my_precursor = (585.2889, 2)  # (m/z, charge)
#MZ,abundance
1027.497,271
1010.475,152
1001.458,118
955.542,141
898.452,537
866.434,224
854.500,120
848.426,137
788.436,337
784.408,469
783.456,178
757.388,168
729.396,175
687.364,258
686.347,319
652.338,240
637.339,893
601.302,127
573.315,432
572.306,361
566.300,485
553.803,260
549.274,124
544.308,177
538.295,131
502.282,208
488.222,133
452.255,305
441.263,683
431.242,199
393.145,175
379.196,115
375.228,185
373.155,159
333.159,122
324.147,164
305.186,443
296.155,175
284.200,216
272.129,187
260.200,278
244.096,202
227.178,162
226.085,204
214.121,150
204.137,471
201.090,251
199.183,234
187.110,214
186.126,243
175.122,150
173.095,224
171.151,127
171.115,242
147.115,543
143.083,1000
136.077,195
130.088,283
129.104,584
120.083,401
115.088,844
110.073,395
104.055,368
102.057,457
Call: AAENFANFTGK
Est. probability: 99%
Elemental formula: C52H76N14O17
Mass error: +10.2 ppm
Bonds covered: 9 of 10
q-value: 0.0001
Measured neutral mass: 1168.563 Da
Order not fixed by the main ion series: none
Interpreted peaks: 102.057 E immonium, 115.088 a2, 120.083 F immonium, 129.104 y1-H2O, 130.088 y1-NH3, 143.083 b2, 147.115 y1, 173.095 int AE-CO, 186.126 y2-H2O, 187.110 y2-NH3, 201.090 int AE, 204.137 y2, 226.085 int EN-H2O, 244.096 int EN, 272.129 b3, 305.186 y3, 333.159 int NFA, 452.255 y4, 549.274 y5-NH3, 566.300 y5, 637.339 y6, 784.408 y7, 898.452 y8, 1010.475 y9-NH3, 1027.497 y9

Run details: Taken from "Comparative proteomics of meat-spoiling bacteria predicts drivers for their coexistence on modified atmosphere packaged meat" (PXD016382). Sample conditions: material: bacterial cells; medium: meat simulation medium; time: exponential growth phase. Proteolytic enzyme: trypsin. For these measurements the instrument was Q Exactive HF-X and fragmentation was done by HCD.